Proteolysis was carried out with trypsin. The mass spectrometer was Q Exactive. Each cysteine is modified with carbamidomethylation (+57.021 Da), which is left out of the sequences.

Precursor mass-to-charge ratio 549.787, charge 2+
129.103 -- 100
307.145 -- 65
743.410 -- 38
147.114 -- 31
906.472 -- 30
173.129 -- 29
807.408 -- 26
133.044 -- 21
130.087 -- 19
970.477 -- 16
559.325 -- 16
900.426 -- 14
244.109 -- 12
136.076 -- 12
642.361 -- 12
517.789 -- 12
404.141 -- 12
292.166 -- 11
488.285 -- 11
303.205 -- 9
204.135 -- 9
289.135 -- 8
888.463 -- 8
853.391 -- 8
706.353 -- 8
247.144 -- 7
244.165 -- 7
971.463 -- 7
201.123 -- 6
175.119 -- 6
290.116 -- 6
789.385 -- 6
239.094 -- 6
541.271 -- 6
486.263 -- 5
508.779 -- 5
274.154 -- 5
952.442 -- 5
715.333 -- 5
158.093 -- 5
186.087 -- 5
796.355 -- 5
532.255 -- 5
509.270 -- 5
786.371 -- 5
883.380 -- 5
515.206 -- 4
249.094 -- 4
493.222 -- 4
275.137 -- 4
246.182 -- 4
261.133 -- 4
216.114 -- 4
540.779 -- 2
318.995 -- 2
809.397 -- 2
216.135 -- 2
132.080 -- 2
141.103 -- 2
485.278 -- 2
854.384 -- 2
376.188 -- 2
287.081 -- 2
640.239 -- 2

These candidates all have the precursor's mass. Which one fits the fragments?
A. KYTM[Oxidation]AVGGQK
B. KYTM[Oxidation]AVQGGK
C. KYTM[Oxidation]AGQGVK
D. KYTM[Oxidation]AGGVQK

C, that is, KYTM[Oxidation]AGQGVK. Matched fragment ions of the b and y series: 8 for A, 9 for B, 12 for C and 8 for D.

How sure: very strong, 99%
Peak annotations: 147.114 y1; 246.182 y2; 303.205 y3; 488.285 y5; 559.325 y6; 706.353 y7; 807.408 y8; 970.477 y9; 292.166 b2; 796.355 b7; 853.391 b8; 952.442 b9; 129.103 y1-H2O; 130.087 y1-NH3; 642.361 y7-CH4SO; 743.410 y8-CH4SO; 789.385 y8-H2O; 906.472 y9-CH4SO; 274.154 b2-H2O; 275.137 b2-NH3; 376.188 b3-NH3; 888.463 b9-CH4SO; 517.789 p-CH4SO 2+; 540.779 p-H2O 2+; 541.271 p-NH3 2+; 136.076 Imm-Y